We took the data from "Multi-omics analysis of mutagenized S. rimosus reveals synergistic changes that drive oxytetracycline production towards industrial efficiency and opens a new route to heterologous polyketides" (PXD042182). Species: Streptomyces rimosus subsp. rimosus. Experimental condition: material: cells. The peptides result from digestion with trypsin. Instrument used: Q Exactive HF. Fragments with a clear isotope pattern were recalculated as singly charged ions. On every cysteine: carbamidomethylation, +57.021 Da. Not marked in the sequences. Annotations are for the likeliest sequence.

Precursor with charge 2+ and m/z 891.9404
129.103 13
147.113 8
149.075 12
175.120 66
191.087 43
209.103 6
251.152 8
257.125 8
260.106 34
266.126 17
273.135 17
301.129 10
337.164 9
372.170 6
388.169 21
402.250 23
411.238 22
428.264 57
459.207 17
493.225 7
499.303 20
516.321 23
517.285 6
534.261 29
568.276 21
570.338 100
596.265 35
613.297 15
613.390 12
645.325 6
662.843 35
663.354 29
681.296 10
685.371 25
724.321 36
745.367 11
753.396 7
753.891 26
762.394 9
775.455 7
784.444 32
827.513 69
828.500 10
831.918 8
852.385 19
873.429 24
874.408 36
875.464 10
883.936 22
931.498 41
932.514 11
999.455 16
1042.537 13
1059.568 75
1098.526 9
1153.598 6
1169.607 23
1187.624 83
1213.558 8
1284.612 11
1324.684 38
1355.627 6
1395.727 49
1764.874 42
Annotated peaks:
175.120: y1 +R
428.264: y4 +PGV
499.303: y5 +A
570.338: y6 +A
685.371: y7 +D
784.444: y8 +V
931.498: y9 +F
1059.568: y10 +Q
1187.624: y11 +Q
1324.684: y12 +H
662.843: y12++
1395.727: y13 +A
762.394: y14++ +Q
260.106: b2 +MQ
388.169: b3 +Q
459.207: b4 +A
596.265: b5 +H
724.321: b6 +Q
852.385: b7 +Q
999.455: b8 +F
1098.526: b9 +V
1213.558: b10 +D
1355.627: b12 +AA
411.238: y4-NH3
1042.537: y10-NH3
1169.607: y11-H2O
753.396: y14-H2O++
753.891: y14-NH3++
209.103: internal AH
257.125: internal QQ
266.126: internal HQ
337.164: internal QAH
Sequences that fit:
1) MQQAHQQFVDAAPGVR 99%
Modifications: none; Bond coverage: 12 of 15; Protein match: Carboxylesterase nap (nap2, A0ABY3Z490); Location: 1-16; Protein's organism: Streptomyces rimosus; Observed mass: 1781.866 Da; Stretches of unproven order: M1-Q2, P13-V15